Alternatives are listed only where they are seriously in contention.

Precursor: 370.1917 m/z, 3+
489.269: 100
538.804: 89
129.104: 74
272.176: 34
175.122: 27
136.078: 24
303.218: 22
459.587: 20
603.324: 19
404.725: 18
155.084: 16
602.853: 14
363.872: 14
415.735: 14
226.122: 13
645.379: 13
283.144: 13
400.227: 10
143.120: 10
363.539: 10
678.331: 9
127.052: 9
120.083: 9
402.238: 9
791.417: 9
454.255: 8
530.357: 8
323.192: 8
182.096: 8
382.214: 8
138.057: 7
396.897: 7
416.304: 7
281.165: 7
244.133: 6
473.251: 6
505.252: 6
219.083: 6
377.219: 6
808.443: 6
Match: VAM[+15.9949]IEMDKR (85%); or VAMIEM[+15.9949]DKR (5%)
Too few site-determining ions to place the modification firmly.
PTMs: oxidation on M3; Calculated monoisotopic mass: 1107.5417 Da; Intensity explained: 13%; Cleavages seen: 5 of 8; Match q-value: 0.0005; Source protein: DNA polymerase I (polA, A0AAW8R8W9); Position in protein: 816-824; Taxon: Carnobacterium divergens; Neutral mass: 1107.553 Da
Peak assignments, assuming the first:
175.122 y1
303.218 y2
143.120 a2
678.331 y5
791.417 y6
473.251 y8-CH4SO(2+)
505.252 y8(2+)

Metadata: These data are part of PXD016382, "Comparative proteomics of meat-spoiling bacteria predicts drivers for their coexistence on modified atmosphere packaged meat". Sample details: material: bacterial cells; medium: meat simulation medium; time: exponential growth phase. The protease here was trypsin. For these measurements the instrument was Q Exactive HF-X and fragmentation was done by HCD.